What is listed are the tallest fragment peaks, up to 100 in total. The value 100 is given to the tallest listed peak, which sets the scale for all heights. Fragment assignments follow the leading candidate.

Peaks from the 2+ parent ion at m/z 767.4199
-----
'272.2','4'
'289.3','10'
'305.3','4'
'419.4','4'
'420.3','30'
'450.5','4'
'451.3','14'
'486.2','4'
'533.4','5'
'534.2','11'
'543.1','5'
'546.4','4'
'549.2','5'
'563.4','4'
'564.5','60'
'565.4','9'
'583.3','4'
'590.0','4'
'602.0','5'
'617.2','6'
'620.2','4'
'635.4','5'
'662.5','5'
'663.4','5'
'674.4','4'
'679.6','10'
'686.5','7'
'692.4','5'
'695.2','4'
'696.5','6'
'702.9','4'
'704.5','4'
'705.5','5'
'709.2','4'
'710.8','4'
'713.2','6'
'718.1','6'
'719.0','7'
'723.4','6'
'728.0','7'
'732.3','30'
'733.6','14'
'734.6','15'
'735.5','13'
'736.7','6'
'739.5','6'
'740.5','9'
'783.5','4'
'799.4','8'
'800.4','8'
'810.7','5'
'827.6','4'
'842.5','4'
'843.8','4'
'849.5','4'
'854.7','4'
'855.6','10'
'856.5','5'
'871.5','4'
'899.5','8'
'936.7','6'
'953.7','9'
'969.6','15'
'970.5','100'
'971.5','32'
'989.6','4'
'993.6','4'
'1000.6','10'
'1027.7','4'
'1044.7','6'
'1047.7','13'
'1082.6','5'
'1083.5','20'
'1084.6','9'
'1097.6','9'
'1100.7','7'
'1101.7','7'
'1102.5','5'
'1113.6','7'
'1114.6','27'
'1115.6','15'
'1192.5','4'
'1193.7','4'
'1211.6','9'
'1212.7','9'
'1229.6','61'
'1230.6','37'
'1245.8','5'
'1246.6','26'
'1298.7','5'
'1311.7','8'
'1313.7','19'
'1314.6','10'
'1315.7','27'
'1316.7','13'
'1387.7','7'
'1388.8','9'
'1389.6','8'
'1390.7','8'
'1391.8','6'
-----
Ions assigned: y1 451.3, y2 564.5, y3 679.6, y4 842.5, y5 899.5, y6 1000.6, y7 1114.6, b1 420.3, b2 534.2, b3 635.4, b4 692.4, b6 970.5, b7 1083.5, y2-H2O 546.4, y3-NH3 662.5, y7-NH3 1097.6, b4-H2O 674.4, y2 isotope 565.4, b6 isotope 971.5, b7 isotope 1084.6, y7 isotope 1115.6
Match: [+304.2054]-DNTGYDLK[+304.2054], 0.99
PTMs: an iTRAQ 8-plex tag on the N-terminus and an iTRAQ 8-plex tag on K8
Chemical formula: C53[13C]14H108N16[15N]2O22
Mass error: -2.8 ppm
Bonds covered: 7 of 7
From protein: D-2-hydroxyglutarate dehydrogenase, mitochondrial (D2hgdh, P84850)
Position in protein: 259-266

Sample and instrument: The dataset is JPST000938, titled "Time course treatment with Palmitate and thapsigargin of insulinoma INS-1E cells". The sample is from Rattus rattus. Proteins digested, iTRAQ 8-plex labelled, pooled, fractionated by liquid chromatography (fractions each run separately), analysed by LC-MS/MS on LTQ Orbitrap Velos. Sample conditions: material: INS-1E insulinoma cells; strain: INS-1E. The proteins had been digested by trypsin. Tandem mass spectra were obtained on LTQ Orbitrap Velos by means of CID fragmentation. Fragment masses are of low resolution, good to about 0.5 m/z.